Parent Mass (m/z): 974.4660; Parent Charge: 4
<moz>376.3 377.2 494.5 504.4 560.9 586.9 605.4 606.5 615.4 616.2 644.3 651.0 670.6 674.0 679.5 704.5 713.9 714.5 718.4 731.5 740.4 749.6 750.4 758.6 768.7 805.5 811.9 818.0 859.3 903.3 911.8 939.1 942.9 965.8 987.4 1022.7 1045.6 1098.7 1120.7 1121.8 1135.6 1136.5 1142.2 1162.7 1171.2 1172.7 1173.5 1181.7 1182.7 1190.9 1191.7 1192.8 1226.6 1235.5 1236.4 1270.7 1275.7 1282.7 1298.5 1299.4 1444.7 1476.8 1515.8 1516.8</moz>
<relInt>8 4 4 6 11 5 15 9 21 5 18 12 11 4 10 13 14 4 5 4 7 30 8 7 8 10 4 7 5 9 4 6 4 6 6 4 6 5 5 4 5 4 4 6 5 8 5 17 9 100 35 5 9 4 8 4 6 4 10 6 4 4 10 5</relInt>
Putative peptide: (+229.16)-EEGVSQQGQGAGSAPSGSGSSWVQGDDPSMSLTQK(+229.16)
Match probability: 99%
Modifications: a TMT 6/10/11-plex tag on the N-terminus and a TMT 6/10/11-plex tag on K35
Theoretical neutral mass: 3893.8379 Da
Share of listed intensity explained: 60%
Precursor neutral mass: 3893.835 Da
Order not shown by the fragments: E1-V4, S5-Q6, G8-Q9, G17-W22, G25-D27, P28-M30
Fragment assignments: 1190.9 (y21++); 749.6 (b14-H2O++); 615.4 (b10++); 644.3 (b4+); 1181.7 (y21-H2O++); 605.4 (y3+); 704.5 (y11++); 651.0 (b11++); 560.9 (y8++); 679.5 (b12++); 805.5 (y5+); 1298.5 (y24++); 1515.8 (b14+); 1172.7 (b9+); 768.7 (y12++); 376.3 (y1+); 818.0 (y13++); 504.4 (y2+); 987.4 (b7+); 1120.7 (y8+); 1098.7 (y19++); 1516.8 (b14+ M+1); 718.4 (y4+); 859.3 (b6+); 1444.7 (b13+); 1121.8 (y8+ M+1); 1282.7 (b11-H2O+); 1142.2 (y20++)

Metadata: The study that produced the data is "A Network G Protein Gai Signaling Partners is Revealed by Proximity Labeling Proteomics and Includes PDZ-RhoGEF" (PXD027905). Sample organism: Homo sapiens. The digestion used trypsin. Instrument: Orbitrap Fusion; fragmentation: CID. The fragment scans are low resolution (about ±0.5 m/z).